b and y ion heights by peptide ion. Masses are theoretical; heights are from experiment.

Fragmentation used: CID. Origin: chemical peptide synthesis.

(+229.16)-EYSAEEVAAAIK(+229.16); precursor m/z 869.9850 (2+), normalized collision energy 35
359.213 (Intensität 240) [b1] 376.276 (Intensität 609) [y1] 489.360 (Intensität 350) [y2] 522.276 (Intensität 240) [b2] 560.397 (Intensität 490) [y3] 609.308 (Intensität 270) [b3]
631.434 (Intensität 450) [y4] 680.345 (Intensität 270) [b4] 690.882 (Intensität 20) [y11^2+] 702.471 (Intensität 729) [y5] 801.540 (Intensität 420) [y6] 809.388 (Intensität 519) [b5]
930.582 (Intensität 350) [y7] 938.430 (Intensität 999) [b6] 1037.499 (Intensität 739) [b7] 1059.625 (Intensität 260) [y8] 1108.536 (Intensität 639) [b8] 1130.662 (Intensität 250) [y9]
1179.573 (Intensität 589) [b9] 1217.694 (Intensität 290) [y10] 1250.610 (Intensität 619) [b10] 1363.694 (Intensität 300) [b11] 1380.757 (Intensität 270) [y11]

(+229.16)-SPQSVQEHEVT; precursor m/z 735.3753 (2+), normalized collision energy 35
317.202 (Intensität 20) [b1] 348.177 (Intensität 10) [y3] 485.235 (Intensität 30) [y4] 542.314 (Intensität 20) [b3] 561.791 (Intensität 210) [b8^2+] 614.278 (Intensität 10) [y5]
626.312 (Intensität 999) [b9^2+] 629.346 (Intensität 20) [b4] 675.846 (Intensität 809) [b10^2+] 728.414 (Intensität 20) [b5] 856.473 (Intensität 70) [b6] 985.515 (Intensität 130) [b7]
1122.574 (Intensität 20) [b8] 1153.548 (Intensität 20) [y10]

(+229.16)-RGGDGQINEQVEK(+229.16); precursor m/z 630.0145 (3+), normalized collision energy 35
250.661 (Intensität 20) [b3^2+] 302.697 (Intensität 20) [y3^2+] 308.174 (Intensität 709) [b4^2+] 336.685 (Intensität 40) [b5^2+] 376.276 (Intensität 350) [y1] 386.271 (Intensität 80) [b1]
400.714 (Intensität 100) [b6^2+] 443.293 (Intensität 110) [b2] 457.256 (Intensität 150) [b7^2+] 488.269 (Intensität 10) [y6^2+] 500.314 (Intensität 70) [b3] 505.318 (Intensität 869) [y2]
514.278 (Intensität 340) [b8^2+] 578.799 (Intensität 839) [b9^2+] 604.387 (Intensität 689) [y3] 608.840 (Intensität 40) [y8^2+] 615.341 (Intensität 210) [b4] 642.828 (Intensität 999) [b10^2+]
672.363 (Intensität 10) [b5] 692.363 (Intensität 470) [b11^2+] 694.865 (Intensität 20) [y10^2+] 732.445 (Intensität 370) [y4] 756.884 (Intensität 270) [b12^2+] 800.421 (Intensität 110) [b6]
861.488 (Intensität 170) [y5] 913.505 (Intensität 120) [b7] 975.531 (Intensität 150) [y6] 1027.548 (Intensität 80) [b8] 1088.615 (Intensität 30) [y7] 1156.591 (Intensität 70) [b9]
1273.695 (Intensität 310) [y9] 1284.649 (Intensität 10) [b10]

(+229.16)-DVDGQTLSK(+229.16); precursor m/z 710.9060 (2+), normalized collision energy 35
345.197 (Intensität 190) [b1] 376.276 (Intensität 70) [y1] 444.266 (Intensität 100) [b2] 463.308 (Intensität 110) [y2] 489.277 (Intensität 50) [y7^2+] 559.292 (Intensität 999) [b3]
576.392 (Intensität 50) [y3] 616.314 (Intensität 30) [b4] 677.440 (Intensität 80) [y4] 744.373 (Intensität 30) [b5] 805.498 (Intensität 20) [y5] 845.420 (Intensität 50) [b6]
862.520 (Intensität 979) [y6] 958.504 (Intensität 30) [b7] 977.547 (Intensität 190) [y7] 1045.536 (Intensität 30) [b8] 1076.615 (Intensität 70) [y8]

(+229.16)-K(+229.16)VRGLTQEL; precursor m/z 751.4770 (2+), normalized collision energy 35
450.313 (Intensität 30) [b4^2+] 506.855 (Intensität 30) [b5^2+] 557.379 (Intensität 110) [b6^2+] 587.428 (Intensität 130) [b1] 621.408 (Intensität 220) [b7^2+] 660.356 (Intensität 10) [y6]
685.930 (Intensität 659) [b8^2+] 686.497 (Intensität 999) [b2] 816.457 (Intensität 60) [y7] 842.598 (Intensität 60) [b3] 915.526 (Intensität 120) [y8] 1012.703 (Intensität 20) [b5]
1113.751 (Intensität 30) [b6] 1241.809 (Intensität 10) [b7]

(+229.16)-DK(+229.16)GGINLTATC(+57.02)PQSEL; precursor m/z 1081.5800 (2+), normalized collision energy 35
345.197 (Intensität 90) [b1] 573.288 (Intensität 549) [y5] 629.382 (Intensität 80) [b8^2+] 664.901 (Intensität 120) [b9^2+] 702.455 (Intensität 60) [b2] 715.424 (Intensität 230) [b10^2+]
733.319 (Intensität 200) [y6] 759.477 (Intensität 70) [b3] 795.440 (Intensität 320) [b11^2+] 816.498 (Intensität 50) [b4] 834.366 (Intensität 50) [y7] 843.966 (Intensität 40) [b12^2+]
905.403 (Intensität 80) [y8] 907.995 (Intensität 490) [b13^2+] 909.485 (Intensität 40) [y15^2+] 929.582 (Intensität 350) [b5] 951.511 (Intensität 290) [b14^2+] 1006.451 (Intensität 669) [y9]
1016.033 (Intensität 999) [b15^2+] 1043.625 (Intensität 260) [b6] 1119.535 (Intensität 20) [y10] 1156.709 (Intensität 420) [b7] 1233.578 (Intensität 140) [y11] 1257.757 (Intensität 370) [b8]
1328.794 (Intensität 500) [b9] 1346.662 (Intensität 20) [y12] 1429.842 (Intensität 509) [b10] 1460.705 (Intensität 30) [y14] 1589.872 (Intensität 549) [b11] 1686.925 (Intensität 20) [b12]
1814.984 (Intensität 10) [b13] 1817.963 (Intensität 160) [y15]

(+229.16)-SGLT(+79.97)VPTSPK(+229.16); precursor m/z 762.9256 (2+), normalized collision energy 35
317.202 (Intensität 30) [b1] 374.224 (Intensität 50) [b2] 376.276 (Intensität 230) [y1] 379.734 (Intensität 10) [y5^2+] 473.328 (Intensität 999) [y2] 487.308 (Intensität 160) [b3]
560.361 (Intensität 350) [y3] 604.828 (Intensität 20) [y9^2+] 661.408 (Intensität 110) [y4] 668.322 (Intensität 519) [b4] 758.461 (Intensität 20) [y5] 767.390 (Intensität 30) [b5]
857.529 (Intensität 899) [y6] 864.443 (Intensität 40) [b6] 965.491 (Intensität 30) [b7] 1038.543 (Intensität 30) [y7] 1052.523 (Intensität 20) [b8] 1149.575 (Intensität 50) [b9]
1151.627 (Intensität 10) [y8] 1208.649 (Intensität 20) [y9]

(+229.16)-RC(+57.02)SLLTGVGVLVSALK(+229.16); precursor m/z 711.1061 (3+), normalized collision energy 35
373.752 (Intensität 10) [y5^2+] 376.276 (Intensität 240) [y1] 430.294 (Intensität 20) [y6^2+] 480.779 (Intensität 10) [b6^2+] 489.360 (Intensität 390) [y2] 509.289 (Intensität 40) [b7^2+]
558.823 (Intensität 140) [b8^2+] 560.397 (Intensität 260) [y3] 586.384 (Intensität 20) [y10^2+] 587.334 (Intensität 270) [b9^2+] 633.334 (Intensität 10) [b3] 636.908 (Intensität 709) [y11^2+]
647.429 (Intensität 649) [y4] 693.450 (Intensität 999) [y12^2+] 742.945 (Intensität 579) [b12^2+] 746.418 (Intensität 360) [b4] 786.461 (Intensität 290) [b13^2+] 821.979 (Intensität 250) [b14^2+]
859.581 (Intensität 200) [y6] 873.523 (Intensität 20) [y15^2+] 878.521 (Intensität 380) [b15^2+] 958.650 (Intensität 20) [y7] 960.550 (Intensität 10) [b6] 1015.671 (Intensität 60) [y8]
1017.571 (Intensität 20) [b7] 1116.640 (Intensität 20) [b8] 1173.661 (Intensität 30) [b9] 1272.809 (Intensität 40) [y11] 1385.893 (Intensität 20) [y12]

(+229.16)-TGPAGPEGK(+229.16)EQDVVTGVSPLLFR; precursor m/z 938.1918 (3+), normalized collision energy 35
331.218 (Intensität 20) [b1] 388.239 (Intensität 30) [b2] 556.329 (Intensität 60) [b4] 613.351 (Intensität 60) [b5] 627.366 (Intensität 60) [b9^2+] 645.408 (Intensität 50) [y5]
691.888 (Intensität 70) [b10^2+] 715.904 (Intensität 10) [y13^2+] 732.440 (Intensität 80) [y6] 755.917 (Intensität 80) [b11^2+] 813.430 (Intensität 999) [b12^2+] 831.509 (Intensität 20) [y7]
839.446 (Intensität 120) [b7] 862.965 (Intensität 230) [b13^2+] 888.530 (Intensität 110) [y8] 896.468 (Intensität 20) [b8] 912.499 (Intensität 240) [b14^2+] 959.054 (Intensität 10) [y15^2+]
963.023 (Intensität 70) [b15^2+] 987.565 (Intensität 230) [y16^2+] 989.578 (Intensität 190) [y9] 991.533 (Intensität 120) [b16^2+] 1041.068 (Intensität 140) [b17^2+] 1052.086 (Intensität 10) [y17^2+]
1084.584 (Intensität 110) [b18^2+] 1088.646 (Intensität 130) [y10] 1100.612 (Intensität 90) [y18^2+] 1129.123 (Intensität 70) [y19^2+] 1164.642 (Intensität 30) [y20^2+] 1187.715 (Intensität 410) [y11]
1189.652 (Intensität 110) [b20^2+] 1213.168 (Intensität 140) [y21^2+] 1241.679 (Intensität 190) [y22^2+] 1246.194 (Intensität 40) [b21^2+] 1302.742 (Intensität 50) [y12] 1319.728 (Intensität 70) [b22^2+]
1430.800 (Intensität 50) [y13] 1559.843 (Intensität 20) [y14]